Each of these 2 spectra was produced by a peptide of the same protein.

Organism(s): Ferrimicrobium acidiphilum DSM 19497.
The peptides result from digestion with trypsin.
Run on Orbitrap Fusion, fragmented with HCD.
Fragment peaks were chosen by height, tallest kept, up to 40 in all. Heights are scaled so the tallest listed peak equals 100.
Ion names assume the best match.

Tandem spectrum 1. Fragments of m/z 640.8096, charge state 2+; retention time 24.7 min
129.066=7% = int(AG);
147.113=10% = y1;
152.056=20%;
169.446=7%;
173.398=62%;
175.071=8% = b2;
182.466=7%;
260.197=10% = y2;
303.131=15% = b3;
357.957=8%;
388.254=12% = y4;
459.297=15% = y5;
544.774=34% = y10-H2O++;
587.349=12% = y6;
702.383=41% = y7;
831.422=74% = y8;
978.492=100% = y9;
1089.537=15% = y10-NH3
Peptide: SSQFEDQAGAIK, 99%

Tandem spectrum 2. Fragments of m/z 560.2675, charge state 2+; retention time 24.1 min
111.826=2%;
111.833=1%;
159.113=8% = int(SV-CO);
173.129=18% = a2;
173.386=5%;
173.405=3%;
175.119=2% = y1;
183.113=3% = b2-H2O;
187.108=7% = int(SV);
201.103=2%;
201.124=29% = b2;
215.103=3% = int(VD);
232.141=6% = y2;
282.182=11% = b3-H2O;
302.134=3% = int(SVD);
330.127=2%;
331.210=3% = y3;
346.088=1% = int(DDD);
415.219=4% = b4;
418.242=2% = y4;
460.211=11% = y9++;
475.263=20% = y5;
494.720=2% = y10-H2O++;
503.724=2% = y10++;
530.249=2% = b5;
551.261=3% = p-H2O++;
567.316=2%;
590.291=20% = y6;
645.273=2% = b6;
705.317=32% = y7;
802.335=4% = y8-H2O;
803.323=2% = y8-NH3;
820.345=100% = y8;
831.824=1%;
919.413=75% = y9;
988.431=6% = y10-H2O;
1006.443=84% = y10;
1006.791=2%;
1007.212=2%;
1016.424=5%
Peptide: ISVDDDGSVGR, 99%

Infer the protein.
Polyribonucleotide nucleotidyltransferase (pnp, A0A0D8FYI0).

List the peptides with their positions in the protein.
SSQFEDQAGAIK (304-315), ISVDDDGSVGR (608-618).

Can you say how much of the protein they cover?
23 of 768 residues covered (3%).